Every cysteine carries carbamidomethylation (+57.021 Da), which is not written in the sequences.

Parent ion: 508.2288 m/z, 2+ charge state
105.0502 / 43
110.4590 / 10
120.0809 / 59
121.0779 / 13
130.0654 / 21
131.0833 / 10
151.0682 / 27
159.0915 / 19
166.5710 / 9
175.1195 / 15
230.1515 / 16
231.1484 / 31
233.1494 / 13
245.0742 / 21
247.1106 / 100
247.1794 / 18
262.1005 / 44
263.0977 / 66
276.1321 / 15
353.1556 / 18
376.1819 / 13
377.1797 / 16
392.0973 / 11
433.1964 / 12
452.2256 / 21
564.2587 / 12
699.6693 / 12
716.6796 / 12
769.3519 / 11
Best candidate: TNHVMWPM
Confidence: very likely, 95%
Close rivals: n/a
Elemental formula: C45H66N12O11S2 | Monoisotopic mass: 1014.4415 Da | Mass error: +1.5 ppm | Bonds covered: 4 of 7 | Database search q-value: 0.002 | Protein's organism: Physcomitrium patens | Termini: one end was not made by the enzyme
Marked peaks: 159.09 (imm. W), 247.11 (y2), 353.16 (b3), 433.20 (y3), 452.23 (b4), 769.35 (b6)

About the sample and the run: The biological material was derived from Physcomitrium patens. Digested with trypsin. Run on Q Exactive, fragmented with HCD.